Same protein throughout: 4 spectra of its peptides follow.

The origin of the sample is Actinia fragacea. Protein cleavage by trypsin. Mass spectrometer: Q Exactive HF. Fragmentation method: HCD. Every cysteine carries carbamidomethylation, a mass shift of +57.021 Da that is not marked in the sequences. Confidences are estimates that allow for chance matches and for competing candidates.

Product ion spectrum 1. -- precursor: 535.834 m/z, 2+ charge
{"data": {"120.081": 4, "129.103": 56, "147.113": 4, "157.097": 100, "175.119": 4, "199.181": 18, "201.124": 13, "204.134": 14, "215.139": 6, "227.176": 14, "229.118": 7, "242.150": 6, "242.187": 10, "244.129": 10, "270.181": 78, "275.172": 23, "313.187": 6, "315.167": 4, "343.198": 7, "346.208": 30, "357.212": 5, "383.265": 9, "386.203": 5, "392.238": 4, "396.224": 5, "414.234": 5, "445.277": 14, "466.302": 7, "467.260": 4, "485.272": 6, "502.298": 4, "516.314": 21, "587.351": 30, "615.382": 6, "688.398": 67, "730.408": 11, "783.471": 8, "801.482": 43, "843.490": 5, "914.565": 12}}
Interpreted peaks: 129.103 = a1; 147.113 = y1; 157.097 = b1; 199.181 = int. LL-CO; 204.134 = y2; 215.139 = int. LT; 227.176 = int. LL; 242.150 = int. AAV; 242.187 = a2; 244.129 = int. TAA; 270.181 = b2; 275.172 = y3; 313.187 = int. AAVA; 343.198 = int. TAAV; 346.208 = y4; 357.212 = int. LTAA; 383.265 = b3; 392.238 = y9-H2O²⁺; 445.277 = y5; 466.302 = b4-H2O; 516.314 = y6; 587.351 = y7; 688.398 = y8; 783.471 = y9-H2O; 801.482 = y9; 914.565 = y10
Likeliest peptide: (carb)-LLLTAAVAAGK (85%)

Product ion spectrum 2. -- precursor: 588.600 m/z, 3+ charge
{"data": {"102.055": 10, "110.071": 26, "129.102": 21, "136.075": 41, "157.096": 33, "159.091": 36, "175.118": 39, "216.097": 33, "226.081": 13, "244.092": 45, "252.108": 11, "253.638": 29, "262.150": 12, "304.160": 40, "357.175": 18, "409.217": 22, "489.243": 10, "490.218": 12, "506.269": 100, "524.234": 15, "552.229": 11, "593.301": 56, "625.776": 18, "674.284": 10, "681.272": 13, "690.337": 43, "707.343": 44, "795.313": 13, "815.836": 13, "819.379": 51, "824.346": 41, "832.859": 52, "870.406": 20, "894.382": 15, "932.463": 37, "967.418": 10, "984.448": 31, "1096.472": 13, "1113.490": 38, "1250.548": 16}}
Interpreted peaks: 102.055 = E immonium; 110.071 = H immonium; 129.102 = a2; 136.075 = Y immonium; 157.096 = b2; 159.091 = W immonium; 175.118 = y1; 216.097 = int. EN-CO; 226.081 = int. EN-H2O; 244.092 = int. EN; 252.108 = int. NH; 253.638 = y4²⁺; 262.150 = y2; 409.217 = y3; 489.243 = y4-NH3; 506.269 = y4; 593.301 = y5; 625.776 = y10²⁺; 674.284 = y11-NH3²⁺; 707.343 = y6; 824.346 = y14-NH3²⁺; 832.859 = y14²⁺; 870.406 = y7; 894.382 = b8; 967.418 = y8-NH3; 984.448 = y8; 1096.472 = y9-NH3; 1113.490 = y9; 1250.548 = y10
Likeliest peptide: VGGWNHENYNSPFSR (99%)

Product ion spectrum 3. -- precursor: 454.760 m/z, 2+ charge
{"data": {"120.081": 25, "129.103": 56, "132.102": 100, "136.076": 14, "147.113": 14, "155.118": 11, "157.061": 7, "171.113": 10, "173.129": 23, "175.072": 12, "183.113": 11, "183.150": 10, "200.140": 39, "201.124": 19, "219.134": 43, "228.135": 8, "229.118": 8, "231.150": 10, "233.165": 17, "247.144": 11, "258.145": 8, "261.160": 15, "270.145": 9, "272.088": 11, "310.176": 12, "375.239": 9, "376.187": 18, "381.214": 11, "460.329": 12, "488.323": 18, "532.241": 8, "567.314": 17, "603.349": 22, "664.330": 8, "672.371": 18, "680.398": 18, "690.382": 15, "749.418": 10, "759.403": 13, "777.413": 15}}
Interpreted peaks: 120.081 = F immonium; 132.102 = y1; 157.061 = int. SS-H2O; 175.072 = int. SS; 201.124 = y2-H2O; 219.134 = y2; 229.118 = int. ID; 233.165 = int. FI-CO; 247.144 = int. VF; 261.160 = int. FI; 375.239 = b3; 376.187 = int. FID; 460.329 = a4; 488.323 = b4; 603.349 = b5; 672.371 = b6-H2O; 690.382 = b6; 749.418 = a7; 759.403 = b7-H2O; 777.413 = b7
Likeliest peptide: KVFIDSSI (99%)

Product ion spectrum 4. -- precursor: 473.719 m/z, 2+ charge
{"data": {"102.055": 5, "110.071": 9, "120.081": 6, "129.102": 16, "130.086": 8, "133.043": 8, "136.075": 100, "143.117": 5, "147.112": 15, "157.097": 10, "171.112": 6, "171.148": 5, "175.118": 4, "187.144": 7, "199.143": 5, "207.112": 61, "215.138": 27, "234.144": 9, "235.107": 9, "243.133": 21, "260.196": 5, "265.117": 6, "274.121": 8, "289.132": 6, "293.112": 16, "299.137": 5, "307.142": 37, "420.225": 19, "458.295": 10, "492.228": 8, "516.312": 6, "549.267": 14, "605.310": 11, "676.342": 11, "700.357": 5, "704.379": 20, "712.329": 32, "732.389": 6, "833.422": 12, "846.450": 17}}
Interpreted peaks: 102.055 = E immonium; 129.102 = y1-H2O; 130.086 = y1-NH3; 133.043 = C(cam) immonium; 136.075 = Y immonium; 147.112 = y1; 207.112 = a2; 215.138 = int. EI-CO; 235.107 = b2; 243.133 = int. EI; 265.117 = int. YE-CO; 274.121 = int. IC; 289.132 = y2-H2O; 293.112 = int. YE; 307.142 = y2; 420.225 = y3; 549.267 = y4; 712.329 = y5
Likeliest peptide: AYYEICK (99%)

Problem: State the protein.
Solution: Acidic mammalian chitinase-like (LOC116307680, A0A6P8J1N3, Actinia tenebrosa).

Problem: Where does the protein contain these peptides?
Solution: VGGWNHENYNSPFSR (94-108), KVFIDSSI (117-124), LLLTAAVAAGK (181-191), AYYEICK (300-306).

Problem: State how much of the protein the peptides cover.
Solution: 41 of 453 residues, which is 9%.